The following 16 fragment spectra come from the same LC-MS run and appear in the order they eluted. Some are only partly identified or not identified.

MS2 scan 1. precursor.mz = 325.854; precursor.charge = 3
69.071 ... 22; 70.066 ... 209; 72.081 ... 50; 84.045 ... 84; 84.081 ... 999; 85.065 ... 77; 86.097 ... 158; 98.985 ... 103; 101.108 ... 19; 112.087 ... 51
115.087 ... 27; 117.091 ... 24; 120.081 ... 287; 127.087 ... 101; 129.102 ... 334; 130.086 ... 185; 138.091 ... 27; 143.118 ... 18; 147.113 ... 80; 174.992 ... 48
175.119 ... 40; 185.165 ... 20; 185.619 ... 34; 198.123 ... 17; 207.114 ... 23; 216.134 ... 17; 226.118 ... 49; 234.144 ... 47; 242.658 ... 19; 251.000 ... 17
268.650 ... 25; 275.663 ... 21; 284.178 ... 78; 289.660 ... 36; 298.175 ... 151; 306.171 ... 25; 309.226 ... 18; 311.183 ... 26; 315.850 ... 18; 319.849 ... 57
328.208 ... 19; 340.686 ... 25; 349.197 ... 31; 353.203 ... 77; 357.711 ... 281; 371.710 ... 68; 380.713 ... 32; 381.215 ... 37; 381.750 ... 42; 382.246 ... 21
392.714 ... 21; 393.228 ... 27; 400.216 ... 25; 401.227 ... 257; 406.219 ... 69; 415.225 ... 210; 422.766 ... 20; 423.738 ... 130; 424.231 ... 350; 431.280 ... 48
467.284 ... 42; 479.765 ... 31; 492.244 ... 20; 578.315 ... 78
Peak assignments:
147.113,y1
234.144,y2
381.215,y3
185.619,b2^2+
467.284,b3
298.175,b4^2+
371.710,b5^2+
415.225,b6^2+
129.102,y1-H2O
130.086,y1-NH3
216.134,y2-H2O
492.244,y4-NH3
353.203,b2-NH3
578.315,b4-NH3
289.660,b4-NH3^2+
406.219,b6-H2O^2+
319.849,p-H2O^3+
70.066,immonium P
84.045,immonium Q-NH3
84.081,immonium K-NH3
101.108,immonium K
112.087,immonium R-NH3
120.081,immonium F
Top hit: (+57.02)-RRPQFSK (prob. 0.70)

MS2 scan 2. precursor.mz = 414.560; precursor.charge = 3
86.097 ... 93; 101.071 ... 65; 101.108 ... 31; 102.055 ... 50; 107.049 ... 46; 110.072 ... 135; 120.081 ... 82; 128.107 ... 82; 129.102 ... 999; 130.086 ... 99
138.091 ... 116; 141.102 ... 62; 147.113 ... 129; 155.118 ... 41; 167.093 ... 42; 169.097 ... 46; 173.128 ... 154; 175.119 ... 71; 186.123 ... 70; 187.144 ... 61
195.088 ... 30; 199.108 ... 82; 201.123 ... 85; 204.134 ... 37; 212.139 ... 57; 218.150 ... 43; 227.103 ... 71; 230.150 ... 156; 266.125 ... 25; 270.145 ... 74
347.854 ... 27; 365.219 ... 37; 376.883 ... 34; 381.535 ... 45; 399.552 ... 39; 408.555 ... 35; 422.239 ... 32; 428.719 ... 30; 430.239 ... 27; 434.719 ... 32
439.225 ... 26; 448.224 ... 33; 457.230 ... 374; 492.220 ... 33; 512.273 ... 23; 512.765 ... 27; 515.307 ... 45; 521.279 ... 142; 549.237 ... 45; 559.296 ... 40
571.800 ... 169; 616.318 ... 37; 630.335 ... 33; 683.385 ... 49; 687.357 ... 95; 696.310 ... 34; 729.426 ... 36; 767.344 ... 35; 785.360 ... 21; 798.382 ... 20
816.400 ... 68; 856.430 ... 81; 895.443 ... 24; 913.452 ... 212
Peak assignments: none
Top hit: no peptide assigned

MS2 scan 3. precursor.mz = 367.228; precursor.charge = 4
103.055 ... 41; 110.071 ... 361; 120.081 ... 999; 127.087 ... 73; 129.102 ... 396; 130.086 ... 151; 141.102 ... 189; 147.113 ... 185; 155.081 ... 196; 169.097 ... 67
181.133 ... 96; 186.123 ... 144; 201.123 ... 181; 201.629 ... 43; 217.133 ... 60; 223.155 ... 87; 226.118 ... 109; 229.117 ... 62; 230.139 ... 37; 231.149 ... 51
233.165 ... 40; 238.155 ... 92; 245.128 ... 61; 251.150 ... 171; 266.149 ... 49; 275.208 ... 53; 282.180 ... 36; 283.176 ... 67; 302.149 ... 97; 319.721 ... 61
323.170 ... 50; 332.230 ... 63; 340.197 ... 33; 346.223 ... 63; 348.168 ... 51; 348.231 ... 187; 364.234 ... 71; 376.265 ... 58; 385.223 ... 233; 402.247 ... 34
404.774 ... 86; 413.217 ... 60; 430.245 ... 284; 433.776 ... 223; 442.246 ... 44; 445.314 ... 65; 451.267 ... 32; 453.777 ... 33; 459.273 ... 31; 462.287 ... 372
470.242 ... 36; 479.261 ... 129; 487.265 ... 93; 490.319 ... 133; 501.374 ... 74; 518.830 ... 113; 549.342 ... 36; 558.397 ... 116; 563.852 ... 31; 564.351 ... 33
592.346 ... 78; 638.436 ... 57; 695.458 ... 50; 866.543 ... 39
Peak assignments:
147.113,y1
275.208,y2
501.374,y4
638.436,y5
319.721,y5^2+
376.265,y6^2+
866.543,y7
433.776,y7^2+
490.319,y8^2+
563.852,y9^2+
186.123,b1
340.197,b3
487.265,b4
129.102,y1-H2O
130.086,y1-NH3
226.118,b2-NH3
323.170,b3-NH3
470.242,b4-NH3
459.273,a4
302.149,internal GPF
364.234,internal LHL
479.261,internal IDLH
110.071,immonium H
120.081,immonium F
564.351,y9^2+ M+1
Top hit: (+57.02)-KGPFIDLHLLKK (prob. 0.55); KGPFIDLHLLK(+57.02)K (prob. 0.10); K(+57.02)GPFIDLHLLKK (prob. 0.05)
The fragments leave the site open.

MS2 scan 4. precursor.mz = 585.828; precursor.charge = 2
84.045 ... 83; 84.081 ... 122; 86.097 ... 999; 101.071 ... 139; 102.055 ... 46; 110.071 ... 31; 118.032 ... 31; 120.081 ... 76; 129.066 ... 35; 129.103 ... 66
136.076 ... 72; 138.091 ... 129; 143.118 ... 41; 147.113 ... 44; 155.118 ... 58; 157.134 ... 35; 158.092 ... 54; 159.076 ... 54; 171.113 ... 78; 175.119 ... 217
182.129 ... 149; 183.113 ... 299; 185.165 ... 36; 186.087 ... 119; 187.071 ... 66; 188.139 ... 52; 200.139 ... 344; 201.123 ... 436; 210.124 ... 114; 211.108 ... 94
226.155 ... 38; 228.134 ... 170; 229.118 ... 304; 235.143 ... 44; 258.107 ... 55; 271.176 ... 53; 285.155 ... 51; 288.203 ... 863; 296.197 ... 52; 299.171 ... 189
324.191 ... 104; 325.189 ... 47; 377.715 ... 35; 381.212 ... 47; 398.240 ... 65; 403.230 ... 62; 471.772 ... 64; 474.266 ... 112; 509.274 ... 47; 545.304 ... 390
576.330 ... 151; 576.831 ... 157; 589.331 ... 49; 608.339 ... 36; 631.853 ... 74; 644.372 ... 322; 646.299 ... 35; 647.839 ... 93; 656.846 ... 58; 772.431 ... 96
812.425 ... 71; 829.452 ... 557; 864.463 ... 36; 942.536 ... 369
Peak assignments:
175.119,y1
288.203,y2
403.230,y3
474.266,y4
545.304,y5
644.372,y6
772.431,y7
829.452,y8
942.536,y9
471.772,y9^2+
229.118,b2
158.092,y1-NH3
271.176,y2-NH3
377.715,y7-H2O^2+
812.425,y8-NH3
211.108,b2-H2O
324.191,b3-H2O
381.212,b4-H2O
509.274,b5-H2O
608.339,b6-H2O
102.055,a1
201.123,a2
143.118,internal IG-CO
159.076,internal AD-CO
171.113,internal IG
186.087,internal GQ
187.071,internal AD
200.139,internal QV-CO
228.134,internal QV
258.107,internal AAD
285.155,internal GQV
299.171,internal IGQ
398.240,internal VIGQ
84.045,immonium Q-NH3
86.097,immonium L/I
101.071,immonium Q
Top hit: Q(+0.98)VIGQVAADLR (prob. 0.60); QVIGQVAADLR as its M+1 isotope (prob. 0.35)
Deamidation and a 13C precursor both add about 1 Da.

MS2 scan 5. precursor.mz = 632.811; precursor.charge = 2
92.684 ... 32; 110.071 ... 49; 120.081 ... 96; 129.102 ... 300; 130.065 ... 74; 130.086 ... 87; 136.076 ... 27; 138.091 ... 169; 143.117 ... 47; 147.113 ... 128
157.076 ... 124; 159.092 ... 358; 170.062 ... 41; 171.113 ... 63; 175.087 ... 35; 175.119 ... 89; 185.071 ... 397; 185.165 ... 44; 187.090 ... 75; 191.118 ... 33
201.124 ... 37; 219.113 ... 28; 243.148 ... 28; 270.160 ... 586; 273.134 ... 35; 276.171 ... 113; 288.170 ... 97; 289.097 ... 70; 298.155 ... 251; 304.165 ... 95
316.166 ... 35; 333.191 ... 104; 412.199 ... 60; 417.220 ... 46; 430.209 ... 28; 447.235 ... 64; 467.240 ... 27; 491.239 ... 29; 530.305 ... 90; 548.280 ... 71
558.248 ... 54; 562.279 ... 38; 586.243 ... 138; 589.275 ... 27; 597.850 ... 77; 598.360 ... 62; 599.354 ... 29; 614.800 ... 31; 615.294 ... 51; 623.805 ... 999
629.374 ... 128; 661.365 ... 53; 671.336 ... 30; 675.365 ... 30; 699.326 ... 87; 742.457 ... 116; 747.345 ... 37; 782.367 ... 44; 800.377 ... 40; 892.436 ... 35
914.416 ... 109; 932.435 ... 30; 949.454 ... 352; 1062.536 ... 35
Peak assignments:
147.113,y1
333.191,y2
447.235,y3
548.280,y4
661.365,y5
932.435,b8
129.102,y1-H2O
130.086,y1-NH3
316.166,y2-NH3
430.209,y3-NH3
586.243,b5-H2O
699.326,b6-H2O
800.377,b7-H2O
914.416,b8-H2O
623.805,p-H2O^2+
159.092,immonium W
Top hit: (+43.01)-WLGGM(+15.99)LTNWK (prob. 0.65); (+43.01)-W(+15.99)LGGMLTNWK (prob. 0.20)
The fragments leave the site open.

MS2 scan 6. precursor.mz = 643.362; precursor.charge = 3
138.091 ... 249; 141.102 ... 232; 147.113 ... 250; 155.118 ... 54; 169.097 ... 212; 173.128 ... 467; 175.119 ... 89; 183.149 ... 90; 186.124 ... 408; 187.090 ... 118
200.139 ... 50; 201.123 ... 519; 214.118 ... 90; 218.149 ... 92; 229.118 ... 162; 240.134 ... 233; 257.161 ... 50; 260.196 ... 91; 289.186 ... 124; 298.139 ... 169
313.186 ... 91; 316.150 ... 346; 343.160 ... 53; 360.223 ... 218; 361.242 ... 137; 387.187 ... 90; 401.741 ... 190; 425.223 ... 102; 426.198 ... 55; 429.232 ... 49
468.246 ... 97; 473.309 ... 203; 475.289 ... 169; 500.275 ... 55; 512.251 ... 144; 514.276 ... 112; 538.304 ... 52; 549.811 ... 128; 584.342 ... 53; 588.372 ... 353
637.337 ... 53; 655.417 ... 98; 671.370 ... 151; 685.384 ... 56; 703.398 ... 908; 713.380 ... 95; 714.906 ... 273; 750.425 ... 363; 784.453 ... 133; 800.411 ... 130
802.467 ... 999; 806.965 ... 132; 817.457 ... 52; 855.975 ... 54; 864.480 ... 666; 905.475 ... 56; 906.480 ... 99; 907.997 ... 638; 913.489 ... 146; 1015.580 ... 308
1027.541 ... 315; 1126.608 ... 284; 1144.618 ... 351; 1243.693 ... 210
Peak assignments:
147.113,y1
260.196,y2
361.242,y3
475.289,y4
588.372,y5
703.398,y6
802.467,y7
401.741,y7^2+
1015.580,y10
1144.618,y11
1243.693,y12
714.906,y13^2+
750.425,y14^2+
806.965,y15^2+
864.480,y16^2+
907.997,y17^2+
201.123,b2
316.150,b3
429.232,b4
500.275,b5
685.384,b6
784.453,b7
913.489,b8
1027.541,b10
514.276,b10^2+
1126.608,b11
855.975,y16-NH3^2+
298.139,b3-H2O
173.128,a2
214.118,internal GGV
229.118,internal DL
257.161,internal AK(+57.02)
313.186,internal GGVV
343.160,internal DLN
387.187,internal SDLA
Top hit: LSDLAK(+57.02)VEGGVVDLNTLK (prob. 0.90)

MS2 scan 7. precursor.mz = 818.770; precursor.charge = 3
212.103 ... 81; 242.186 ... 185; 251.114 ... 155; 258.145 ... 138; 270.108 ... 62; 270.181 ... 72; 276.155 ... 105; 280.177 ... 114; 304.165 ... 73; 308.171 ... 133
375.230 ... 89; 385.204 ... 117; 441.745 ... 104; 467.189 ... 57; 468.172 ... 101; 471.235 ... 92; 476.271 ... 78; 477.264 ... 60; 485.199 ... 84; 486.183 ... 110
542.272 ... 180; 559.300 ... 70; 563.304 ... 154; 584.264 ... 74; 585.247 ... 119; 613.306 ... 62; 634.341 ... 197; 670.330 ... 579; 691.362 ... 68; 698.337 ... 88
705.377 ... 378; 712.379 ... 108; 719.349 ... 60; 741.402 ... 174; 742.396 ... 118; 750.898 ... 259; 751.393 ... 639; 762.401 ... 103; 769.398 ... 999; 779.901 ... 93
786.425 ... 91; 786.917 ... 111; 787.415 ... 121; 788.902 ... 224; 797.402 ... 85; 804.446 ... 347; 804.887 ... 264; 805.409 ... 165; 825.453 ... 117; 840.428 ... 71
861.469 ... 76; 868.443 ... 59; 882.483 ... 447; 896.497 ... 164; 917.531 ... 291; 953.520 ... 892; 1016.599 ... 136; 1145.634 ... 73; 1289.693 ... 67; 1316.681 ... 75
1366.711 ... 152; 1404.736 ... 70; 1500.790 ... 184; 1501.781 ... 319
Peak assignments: none
Top hit: not identified

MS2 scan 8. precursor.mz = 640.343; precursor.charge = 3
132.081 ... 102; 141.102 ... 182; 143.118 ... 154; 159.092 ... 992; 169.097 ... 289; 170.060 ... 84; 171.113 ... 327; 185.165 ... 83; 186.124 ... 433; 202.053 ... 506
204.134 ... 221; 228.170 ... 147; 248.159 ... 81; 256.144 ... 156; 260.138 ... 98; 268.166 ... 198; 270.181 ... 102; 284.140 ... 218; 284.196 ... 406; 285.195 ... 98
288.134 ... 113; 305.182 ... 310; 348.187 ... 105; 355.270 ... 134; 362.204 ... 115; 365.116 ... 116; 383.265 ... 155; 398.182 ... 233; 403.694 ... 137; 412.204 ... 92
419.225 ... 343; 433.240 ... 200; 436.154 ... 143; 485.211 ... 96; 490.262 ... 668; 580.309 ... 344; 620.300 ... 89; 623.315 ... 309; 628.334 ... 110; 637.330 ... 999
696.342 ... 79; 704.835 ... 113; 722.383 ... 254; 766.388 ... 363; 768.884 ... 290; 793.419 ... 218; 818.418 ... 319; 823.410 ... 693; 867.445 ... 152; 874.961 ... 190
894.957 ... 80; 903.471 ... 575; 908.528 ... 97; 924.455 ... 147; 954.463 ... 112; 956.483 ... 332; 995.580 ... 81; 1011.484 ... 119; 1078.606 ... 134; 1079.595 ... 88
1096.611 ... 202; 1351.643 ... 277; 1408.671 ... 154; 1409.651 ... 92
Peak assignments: none
Top hit: no peptide assigned

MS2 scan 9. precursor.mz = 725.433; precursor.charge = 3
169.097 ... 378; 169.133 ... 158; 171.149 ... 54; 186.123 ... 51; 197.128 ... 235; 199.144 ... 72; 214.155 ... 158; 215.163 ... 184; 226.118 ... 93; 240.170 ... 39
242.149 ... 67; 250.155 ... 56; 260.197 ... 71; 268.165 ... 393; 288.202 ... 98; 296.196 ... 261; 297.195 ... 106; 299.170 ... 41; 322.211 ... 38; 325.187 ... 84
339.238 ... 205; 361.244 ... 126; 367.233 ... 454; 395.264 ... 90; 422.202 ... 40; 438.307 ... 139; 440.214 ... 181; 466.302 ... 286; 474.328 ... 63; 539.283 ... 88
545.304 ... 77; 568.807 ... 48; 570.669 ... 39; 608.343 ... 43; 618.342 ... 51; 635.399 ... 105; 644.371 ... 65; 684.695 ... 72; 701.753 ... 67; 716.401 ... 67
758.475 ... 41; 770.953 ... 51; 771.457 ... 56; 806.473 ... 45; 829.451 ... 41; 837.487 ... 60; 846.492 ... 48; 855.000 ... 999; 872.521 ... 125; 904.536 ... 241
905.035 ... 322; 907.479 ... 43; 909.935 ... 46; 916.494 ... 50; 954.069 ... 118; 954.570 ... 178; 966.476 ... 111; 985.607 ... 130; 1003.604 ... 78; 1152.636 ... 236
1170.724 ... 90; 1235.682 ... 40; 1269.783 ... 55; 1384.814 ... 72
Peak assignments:
260.197,y2
361.244,y3
474.328,y4
758.475,y7
872.521,y8
985.607,y9
1170.724,y10
1269.783,y11
635.399,y11^2+
1384.814,y12
770.953,y14^2+
806.473,y15^2+
855.000,y16^2+
904.536,y17^2+
954.069,y18^2+
1003.604,y19^2+
701.753,y20^3+
169.097,b2
268.165,b3
367.233,b4
466.302,b5
846.492,y16-NH3^2+
250.155,b3-H2O
240.170,a3
339.238,a4
438.307,a5
169.133,internal PV-CO
171.149,internal VV-CO
197.128,internal PV
199.144,internal VV
226.118,internal PAG
296.196,internal PVV
325.187,internal VPAG
395.264,internal PVVV
440.214,internal PAGVD
539.283,internal PAGVDV
771.457,y14^2+ M+1
905.035,y17^2+ M+1
954.570,y18^2+ M+1
Top hit: APVVVPAGVDVK(+57.02)INGQVITIK (prob. 0.90)

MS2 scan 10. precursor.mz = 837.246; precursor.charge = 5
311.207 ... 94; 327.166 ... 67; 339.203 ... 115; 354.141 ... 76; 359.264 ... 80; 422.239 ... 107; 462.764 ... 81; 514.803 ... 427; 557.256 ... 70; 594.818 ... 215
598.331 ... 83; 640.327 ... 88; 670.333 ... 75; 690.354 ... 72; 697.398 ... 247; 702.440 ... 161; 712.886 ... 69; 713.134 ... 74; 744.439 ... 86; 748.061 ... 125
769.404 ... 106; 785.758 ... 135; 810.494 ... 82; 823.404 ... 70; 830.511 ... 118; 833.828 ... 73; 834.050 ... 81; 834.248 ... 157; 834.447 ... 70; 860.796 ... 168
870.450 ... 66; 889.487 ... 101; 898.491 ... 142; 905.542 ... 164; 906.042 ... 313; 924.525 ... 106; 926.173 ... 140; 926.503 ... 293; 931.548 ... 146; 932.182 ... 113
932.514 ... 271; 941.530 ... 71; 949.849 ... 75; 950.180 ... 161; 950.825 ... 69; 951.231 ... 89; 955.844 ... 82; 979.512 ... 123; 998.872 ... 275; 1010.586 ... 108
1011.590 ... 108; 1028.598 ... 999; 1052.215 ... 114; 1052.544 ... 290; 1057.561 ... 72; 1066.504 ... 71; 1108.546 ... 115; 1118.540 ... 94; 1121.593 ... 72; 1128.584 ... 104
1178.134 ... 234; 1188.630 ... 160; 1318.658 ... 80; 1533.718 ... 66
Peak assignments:
359.264,y3
702.440,y6
931.548,y8
1028.598,y9
514.803,y9^2+
1188.630,y10
594.818,y10^2+
598.331,b6
697.398,b7
810.494,b8
924.525,b9
462.764,b9^2+
1057.561,b20^2+
1121.593,b21^2+
748.061,b21^3+
1178.134,b22^2+
785.758,b22^3+
860.796,b25^3+
898.491,b26^3+
932.182,b27^3+
955.844,b28^3+
998.872,b29^3+
1052.215,b30^3+
1010.586,y9-H2O
327.166,internal PTQ
339.203,internal QLP
557.256,internal PTQTE
690.354,internal PVDHQL
932.514,b27^3+ M+1
1011.590,y9-H2O M+1
1052.544,b30^3+ M+1
Top hit: (+57.02)-AAVKGNVINLSLGFSHPVDHQLPAGITAEC(+57.02)PTQTEIVLK (prob. 0.30); AAVK(+57.02)GNVINLSLGFSHPVDHQLPAGITAEC(+57.02)PTQTEIVLK (prob. 0.10)
The fragments leave the site open.

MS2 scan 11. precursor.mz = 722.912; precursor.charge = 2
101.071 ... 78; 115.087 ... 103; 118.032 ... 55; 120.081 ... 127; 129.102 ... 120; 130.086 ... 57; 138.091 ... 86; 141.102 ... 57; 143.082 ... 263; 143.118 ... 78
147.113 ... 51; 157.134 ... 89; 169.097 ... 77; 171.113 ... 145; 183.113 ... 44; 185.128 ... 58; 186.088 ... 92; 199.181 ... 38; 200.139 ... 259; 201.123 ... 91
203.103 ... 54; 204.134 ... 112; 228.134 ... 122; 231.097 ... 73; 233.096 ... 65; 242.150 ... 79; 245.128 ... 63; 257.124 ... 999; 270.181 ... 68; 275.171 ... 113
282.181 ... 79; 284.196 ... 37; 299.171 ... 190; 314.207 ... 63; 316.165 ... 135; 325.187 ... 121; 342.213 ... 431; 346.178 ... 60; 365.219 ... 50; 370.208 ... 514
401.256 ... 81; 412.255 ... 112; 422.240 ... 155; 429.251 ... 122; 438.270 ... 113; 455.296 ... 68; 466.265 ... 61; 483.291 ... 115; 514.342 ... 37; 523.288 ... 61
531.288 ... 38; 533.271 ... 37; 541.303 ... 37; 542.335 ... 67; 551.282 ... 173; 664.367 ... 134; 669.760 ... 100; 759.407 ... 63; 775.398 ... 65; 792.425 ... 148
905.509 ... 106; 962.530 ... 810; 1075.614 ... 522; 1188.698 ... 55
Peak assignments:
147.113,y1
365.219,y3
551.282,y4
664.367,y5
792.425,y6
905.509,y7
962.530,y8
1075.614,y9
1188.698,y10
143.082,b2
257.124,b3
370.208,b4
483.291,b5
129.102,y1-H2O
130.086,y1-NH3
200.139,y2-H2O
201.123,y2-NH3
533.271,y4-H2O
775.398,y6-NH3
466.265,b5-NH3
523.288,b6-NH3
115.087,a2
342.213,a4
455.296,a5
143.118,internal IG-CO
171.113,internal IG
186.088,internal AN
228.134,internal NI
242.150,internal IQ
284.196,internal IIG
299.171,internal ANI
412.255,internal ANII
101.071,immonium Q
120.081,immonium F
Top hit: AANIIGIQIE(+57.02)FAK (prob. 0.65)

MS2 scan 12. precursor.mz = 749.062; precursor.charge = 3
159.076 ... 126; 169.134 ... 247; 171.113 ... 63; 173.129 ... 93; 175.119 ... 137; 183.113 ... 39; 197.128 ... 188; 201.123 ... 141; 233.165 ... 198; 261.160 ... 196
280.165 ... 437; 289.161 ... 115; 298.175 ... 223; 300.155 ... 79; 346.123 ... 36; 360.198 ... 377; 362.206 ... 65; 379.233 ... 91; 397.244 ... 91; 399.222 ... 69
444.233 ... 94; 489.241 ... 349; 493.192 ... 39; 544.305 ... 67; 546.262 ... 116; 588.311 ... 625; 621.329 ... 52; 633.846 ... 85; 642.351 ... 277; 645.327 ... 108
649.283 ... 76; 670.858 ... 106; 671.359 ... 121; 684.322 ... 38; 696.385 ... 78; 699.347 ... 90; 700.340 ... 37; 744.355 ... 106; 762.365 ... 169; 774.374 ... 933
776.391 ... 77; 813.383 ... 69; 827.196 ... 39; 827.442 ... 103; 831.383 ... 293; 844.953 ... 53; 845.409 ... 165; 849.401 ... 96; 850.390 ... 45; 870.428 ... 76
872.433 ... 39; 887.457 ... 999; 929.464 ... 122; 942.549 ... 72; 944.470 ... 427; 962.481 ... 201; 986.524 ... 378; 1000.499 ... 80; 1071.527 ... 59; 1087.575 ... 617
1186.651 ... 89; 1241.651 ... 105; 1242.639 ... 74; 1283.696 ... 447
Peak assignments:
175.119,y1
289.161,y2
360.198,y3
489.241,y4
588.311,y5
774.374,y6
887.457,y7
444.233,y7^2+
986.524,y8
1087.575,y9
1186.651,y10
1283.696,y11
642.351,y11^2+
261.160,b2
362.206,b3
762.365,b7
849.401,b8
962.481,b9
870.428,y7-NH3
744.355,b7-H2O
831.383,b8-H2O
944.470,b9-H2O
1241.651,b12-H2O
233.165,a2
169.134,internal PV-CO
173.129,internal SI-CO
183.113,internal SI-H2O
197.128,internal PV
201.123,internal SI
280.165,internal SIP-H2O
298.175,internal SIP
300.155,internal IE(+57.02)
346.123,internal TED
397.244,internal VSIP
399.222,internal VIE(+57.02)
493.192,internal FTED
Top hit: IFTEDGVSIPVTVIE(+57.02)VEANR (prob. 0.70)

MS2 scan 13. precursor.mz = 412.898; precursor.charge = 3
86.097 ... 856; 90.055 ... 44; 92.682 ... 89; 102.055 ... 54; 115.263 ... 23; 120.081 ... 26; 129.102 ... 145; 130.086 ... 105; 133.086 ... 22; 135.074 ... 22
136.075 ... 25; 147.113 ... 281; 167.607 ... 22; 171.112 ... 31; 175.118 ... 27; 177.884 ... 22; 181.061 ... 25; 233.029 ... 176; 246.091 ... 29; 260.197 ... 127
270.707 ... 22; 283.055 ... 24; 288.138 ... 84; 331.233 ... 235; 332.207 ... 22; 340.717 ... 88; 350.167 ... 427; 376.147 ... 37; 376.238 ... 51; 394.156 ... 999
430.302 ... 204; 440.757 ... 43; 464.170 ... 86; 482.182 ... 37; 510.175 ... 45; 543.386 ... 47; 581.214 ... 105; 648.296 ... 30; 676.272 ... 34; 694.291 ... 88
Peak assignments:
147.113,y1
260.197,y2
331.233,y3
430.302,y4
543.386,y5
440.757,y8^2+
510.175,b4
581.214,b5
694.291,b6
129.102,y1-H2O
130.086,y1-NH3
102.055,a1
482.182,a4
171.112,internal VA
86.097,immonium L/I
Top hit: ENLEALLVALK and an aluminium ion in place of three protons (+23.958 Da), position not fixed by the fragments (prob. 0.90)

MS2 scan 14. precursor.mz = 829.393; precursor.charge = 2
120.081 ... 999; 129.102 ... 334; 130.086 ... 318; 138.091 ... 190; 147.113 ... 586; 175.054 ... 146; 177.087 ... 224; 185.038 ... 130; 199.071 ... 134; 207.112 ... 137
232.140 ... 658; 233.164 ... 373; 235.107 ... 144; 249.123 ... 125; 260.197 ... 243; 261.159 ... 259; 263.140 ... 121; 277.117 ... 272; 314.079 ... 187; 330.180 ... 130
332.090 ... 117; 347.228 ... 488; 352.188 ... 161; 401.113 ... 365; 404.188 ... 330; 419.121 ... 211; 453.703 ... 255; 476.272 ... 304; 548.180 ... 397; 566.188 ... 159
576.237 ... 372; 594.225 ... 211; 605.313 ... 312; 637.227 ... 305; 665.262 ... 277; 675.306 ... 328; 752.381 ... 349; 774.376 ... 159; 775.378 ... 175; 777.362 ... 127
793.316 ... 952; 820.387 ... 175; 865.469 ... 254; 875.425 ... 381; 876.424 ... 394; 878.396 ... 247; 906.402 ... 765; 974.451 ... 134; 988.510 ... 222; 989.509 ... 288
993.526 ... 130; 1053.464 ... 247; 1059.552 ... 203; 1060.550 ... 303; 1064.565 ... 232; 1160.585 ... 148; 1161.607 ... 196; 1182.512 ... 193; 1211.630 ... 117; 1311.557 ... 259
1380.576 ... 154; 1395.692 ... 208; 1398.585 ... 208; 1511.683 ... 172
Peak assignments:
147.113,y1
260.197,y2
347.228,y3
476.272,y4
605.313,y5
752.381,y6
865.469,y7
993.526,y8
1064.565,y9
1211.630,y10
594.225,b5
665.262,b6
793.316,b7
906.402,b8
1053.464,b9
1182.512,b10
1311.557,b11
1398.585,b12
1511.683,b13
129.102,y1-H2O
130.086,y1-NH3
1380.576,b12-H2O
820.387,p-H2O^2+
207.112,internal SF-CO
233.164,internal LF-CO
235.107,internal SF
249.123,internal FE-CO
261.159,internal LF
277.117,internal FE
120.081,immonium F
Top hit: M(+15.99)T(-18.01)ESFAQLFEESLK (prob. 0.40); M(+15.99)TE(-18.01)SFAQLFEESLK (prob. 0.30); M(+15.99)TES(-18.01)FAQLFEESLK (prob. 0.20)
The fragments leave the site open.

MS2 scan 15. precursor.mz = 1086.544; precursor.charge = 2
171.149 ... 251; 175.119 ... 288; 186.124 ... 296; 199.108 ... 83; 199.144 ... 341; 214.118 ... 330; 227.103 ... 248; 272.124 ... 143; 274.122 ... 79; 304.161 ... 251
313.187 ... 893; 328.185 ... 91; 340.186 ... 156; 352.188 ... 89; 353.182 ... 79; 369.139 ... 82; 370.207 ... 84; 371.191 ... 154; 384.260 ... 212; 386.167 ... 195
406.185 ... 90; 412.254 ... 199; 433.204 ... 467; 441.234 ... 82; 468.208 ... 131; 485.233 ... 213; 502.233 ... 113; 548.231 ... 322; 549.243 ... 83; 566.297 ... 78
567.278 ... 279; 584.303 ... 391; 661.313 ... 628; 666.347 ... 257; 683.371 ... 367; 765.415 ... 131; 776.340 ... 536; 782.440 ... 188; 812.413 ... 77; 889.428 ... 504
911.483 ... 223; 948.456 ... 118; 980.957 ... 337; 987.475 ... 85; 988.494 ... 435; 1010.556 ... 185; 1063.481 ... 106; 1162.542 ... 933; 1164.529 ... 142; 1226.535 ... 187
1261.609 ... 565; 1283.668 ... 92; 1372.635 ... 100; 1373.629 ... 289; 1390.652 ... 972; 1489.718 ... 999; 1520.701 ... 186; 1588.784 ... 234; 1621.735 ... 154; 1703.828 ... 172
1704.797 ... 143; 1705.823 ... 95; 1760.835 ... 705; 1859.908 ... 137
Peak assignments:
175.119,y1
304.161,y2
433.204,y3
548.231,y4
661.313,y5
776.340,y6
889.428,y7
988.494,y8
987.475,y17^2+
199.144,b2
1283.668,b12
171.149,a2
328.185,internal VVE
Top hit: VVTVN(-17.03)DVVEVM(+15.99)VLDIDEER (prob. 0.65)

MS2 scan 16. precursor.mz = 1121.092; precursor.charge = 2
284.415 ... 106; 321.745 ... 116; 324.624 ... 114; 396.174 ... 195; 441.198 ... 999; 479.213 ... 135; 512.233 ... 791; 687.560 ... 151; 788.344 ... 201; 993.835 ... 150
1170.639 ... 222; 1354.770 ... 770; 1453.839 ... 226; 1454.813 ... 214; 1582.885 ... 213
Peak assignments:
1170.639,y10
1354.770,y12
1453.839,y13
1582.885,y14
441.198,b4
512.233,b5
788.344,b7
Top hit: SE(-18.01)LEAFEVALENVRPTVEVK (prob. 0.15); SELE(-18.01)AFEVALENVRPTVEVK (prob. 0.15); S(-18.01)ELEAFEVALENVRPTVEVK (prob. 0.10)
The fragments leave the site open.

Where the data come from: Conditions of this sample: method: data-dependent acquisition. The proteins underwent trypsin digestion. Fragmentation was done with HCD.